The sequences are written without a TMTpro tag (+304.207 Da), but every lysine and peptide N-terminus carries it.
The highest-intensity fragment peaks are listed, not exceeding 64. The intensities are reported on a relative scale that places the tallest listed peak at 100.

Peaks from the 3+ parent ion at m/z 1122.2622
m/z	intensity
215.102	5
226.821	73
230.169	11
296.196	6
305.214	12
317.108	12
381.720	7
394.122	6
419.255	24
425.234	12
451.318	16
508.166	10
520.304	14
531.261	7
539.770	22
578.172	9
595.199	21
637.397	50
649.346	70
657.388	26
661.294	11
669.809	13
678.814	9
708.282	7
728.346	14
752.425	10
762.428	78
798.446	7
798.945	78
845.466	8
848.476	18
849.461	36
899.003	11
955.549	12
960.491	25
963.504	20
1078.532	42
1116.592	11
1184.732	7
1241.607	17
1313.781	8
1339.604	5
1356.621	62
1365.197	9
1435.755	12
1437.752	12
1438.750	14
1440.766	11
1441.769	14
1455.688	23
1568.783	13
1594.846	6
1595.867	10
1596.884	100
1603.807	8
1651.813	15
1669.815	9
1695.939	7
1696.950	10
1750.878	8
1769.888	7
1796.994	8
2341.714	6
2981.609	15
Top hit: NTELSNDYDVLTVPADEKDWK
Confidence: 99%
Next best: nothing close
Mods: only the fixed ones; Precursor mass error: -0.2 ppm; Bond coverage: 17 of 20; Organism: Bdellovibrio bacteriovorus; Neutral mass: 3363.765 Da; Stretches of unproven order: Y8-D9, P14-D16
Peak annotations: 451.318 = y(1) | 637.397 = y(2) | 752.425 = y(3) | 1184.732 = y(4) | 657.388 = y(5)²⁺ | 1596.884 = y(8) | 798.945 = y(8)²⁺ | 1695.939 = y(9) | 848.476 = y(9)²⁺ | 1796.994 = y(10) | 899.003 = y(10)²⁺ | 955.549 = y(11)²⁺ | 419.255 = b(1) | 520.304 = b(2) | 649.346 = b(3) | 762.428 = b(4) | 849.461 = b(5) | 963.504 = b(6) | 1078.532 = b(7) | 1356.621 = b(9) | 1455.688 = b(10) | 1568.783 = b(11) | 1669.815 = b(12) | 1339.604 = b(9)-NH3 | 1651.813 = b(12)-H2O | 1750.878 = b(13)-H2O | 1116.592 = p-NH3³⁺ | 215.102 = int DV | 317.108 = int SND | 394.122 = int DYD | 508.166 = int NDYD | 845.466 = int PADEK | 960.491 = int PADEKD | 305.214 = whole tag | 1696.950 = y(9) iso1

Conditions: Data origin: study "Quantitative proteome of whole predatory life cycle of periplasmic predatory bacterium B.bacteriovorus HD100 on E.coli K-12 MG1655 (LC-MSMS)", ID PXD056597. Material from Bdellovibrio bacteriovorus HD100 was analysed. Recorded for this sample: strain: HD100 and K-12 MG1655; material: cell pellet; genotype: wild type; medium: Ca/HEPES buffer. Enzyme: trypsin. Recorded on Orbitrap Fusion Lumos.